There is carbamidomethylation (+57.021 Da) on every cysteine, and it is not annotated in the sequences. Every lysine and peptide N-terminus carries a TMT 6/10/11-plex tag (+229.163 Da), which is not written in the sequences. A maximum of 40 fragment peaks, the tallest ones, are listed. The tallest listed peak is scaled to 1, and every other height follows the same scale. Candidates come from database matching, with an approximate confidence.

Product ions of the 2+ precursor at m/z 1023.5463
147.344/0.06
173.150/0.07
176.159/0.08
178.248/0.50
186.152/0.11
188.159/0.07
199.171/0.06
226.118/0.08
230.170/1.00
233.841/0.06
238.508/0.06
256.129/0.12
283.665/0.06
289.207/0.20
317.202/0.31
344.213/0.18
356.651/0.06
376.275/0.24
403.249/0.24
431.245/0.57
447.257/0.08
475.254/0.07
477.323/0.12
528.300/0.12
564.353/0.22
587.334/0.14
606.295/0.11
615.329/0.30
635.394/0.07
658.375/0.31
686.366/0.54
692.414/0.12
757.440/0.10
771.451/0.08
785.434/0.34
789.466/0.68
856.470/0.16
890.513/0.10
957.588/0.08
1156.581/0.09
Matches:
  SNPSAVAGNETPGASTK: 0.99
Mods: only the fixed ones
Calculated monoisotopic mass: 2045.0795 Da
Explained intensity: 79%
Backbone bonds with an ion: 14 of 16
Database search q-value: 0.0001
Protein: Tight junction protein 2 (TJP2, Q9UDY2)
Species: Homo sapiens
Observed mass: 2045.078 Da
What each peak is:
147.344/0.06 "?"
173.150/0.07 "?"
176.159/0.08 "?"
178.248/0.50 "?"
186.152/0.11 "?"
188.159/0.07 "?"
199.171/0.06 "?"
226.118/0.08 "int(PGA)"
230.170/1.00 "cleaved tag"
233.841/0.06 "?"
238.508/0.06 "?"
256.129/0.12 "int(PSA)"
283.665/0.06 "?"
289.207/0.20 "a(1)"
317.202/0.31 "b(1)"
344.213/0.18 "?"
356.651/0.06 "?"
376.275/0.24 "y(1)"
403.249/0.24 "a(2)"
431.245/0.57 "b(2)"
447.257/0.08 "?"
475.254/0.07 "?"
477.323/0.12 "y(2)"
528.300/0.12 "b(3)"
564.353/0.22 "y(3)"
587.334/0.14 "a(4)"
606.295/0.11 "?"
615.329/0.30 "b(4)"
635.394/0.07 "y(4)"
658.375/0.31 "a(5)"
686.366/0.54 "b(5)"
692.414/0.12 "y(5)"
757.440/0.10 "a(6)"
771.451/0.08 "y(6)-H2O"
785.434/0.34 "b(6)"
789.466/0.68 "y(6)"
856.470/0.16 "b(7)"
890.513/0.10 "y(7)"
957.588/0.08 "?"
1156.581/0.09 "b(10)"

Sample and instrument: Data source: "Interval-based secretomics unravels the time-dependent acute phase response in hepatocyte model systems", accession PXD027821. The sample analysed here came from Homo sapiens. Experimental condition: material: secretome (cell culture supernatant). Protease used: trypsin. MS used: Q Exactive.